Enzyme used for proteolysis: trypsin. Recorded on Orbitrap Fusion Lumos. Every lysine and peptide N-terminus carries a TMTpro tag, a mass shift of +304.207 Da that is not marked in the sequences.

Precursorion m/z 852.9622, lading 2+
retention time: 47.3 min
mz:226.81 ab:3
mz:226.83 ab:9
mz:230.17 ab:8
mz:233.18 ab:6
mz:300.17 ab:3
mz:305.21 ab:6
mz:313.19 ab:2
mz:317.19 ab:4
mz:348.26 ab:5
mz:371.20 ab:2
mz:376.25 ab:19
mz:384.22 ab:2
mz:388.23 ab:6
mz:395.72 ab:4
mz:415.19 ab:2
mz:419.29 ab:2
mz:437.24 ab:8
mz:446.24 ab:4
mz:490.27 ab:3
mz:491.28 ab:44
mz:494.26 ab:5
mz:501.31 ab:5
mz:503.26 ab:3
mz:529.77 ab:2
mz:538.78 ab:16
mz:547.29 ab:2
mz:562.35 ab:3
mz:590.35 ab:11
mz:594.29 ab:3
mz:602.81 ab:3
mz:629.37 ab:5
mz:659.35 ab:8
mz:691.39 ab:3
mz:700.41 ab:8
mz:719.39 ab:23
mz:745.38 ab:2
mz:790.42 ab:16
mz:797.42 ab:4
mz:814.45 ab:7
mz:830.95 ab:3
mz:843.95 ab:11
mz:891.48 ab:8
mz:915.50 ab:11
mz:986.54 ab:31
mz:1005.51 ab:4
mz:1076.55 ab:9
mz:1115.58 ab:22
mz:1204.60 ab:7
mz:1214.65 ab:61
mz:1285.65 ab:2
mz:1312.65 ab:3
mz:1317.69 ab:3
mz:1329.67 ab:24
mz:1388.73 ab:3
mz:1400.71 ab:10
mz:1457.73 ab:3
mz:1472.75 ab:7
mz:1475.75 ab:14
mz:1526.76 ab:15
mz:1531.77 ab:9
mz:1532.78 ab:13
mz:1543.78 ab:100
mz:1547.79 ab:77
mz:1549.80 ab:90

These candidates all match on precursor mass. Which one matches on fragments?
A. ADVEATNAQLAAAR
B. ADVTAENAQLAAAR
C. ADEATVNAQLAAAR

(A)
How many b and y ions match? 22 for A, 19 for B and 16 for C.

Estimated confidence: firm, 99%
Fragment assignments:
m/z 317.19: y3
m/z 388.23: y4
m/z 501.31: y5
m/z 629.37: y6
m/z 700.41: y7
m/z 814.45: y8
m/z 915.50: y9
m/z 986.54: y10
m/z 1115.58: y11
m/z 1214.65: y12
m/z 1329.67: y13
m/z 376.25: b1
m/z 491.28: b2
m/z 590.35: b3
m/z 719.39: b4
m/z 790.42: b5
m/z 891.48: b6
m/z 1005.51: b7
m/z 1076.55: b8
m/z 1204.60: b9
m/z 1317.69: b10
m/z 1388.73: b11
m/z 300.17: y3-NH3
m/z 371.20: y4-NH3
m/z 797.42: y8-NH3
m/z 1312.65: y13-NH3
m/z 348.26: a1
m/z 562.35: a3
m/z 691.39: a4
m/z 843.95: parent-H2O++
m/z 313.19: internal AQL
m/z 384.22: internal AQLA
m/z 415.19: internal TNAQ
m/z 305.21: cleaved tag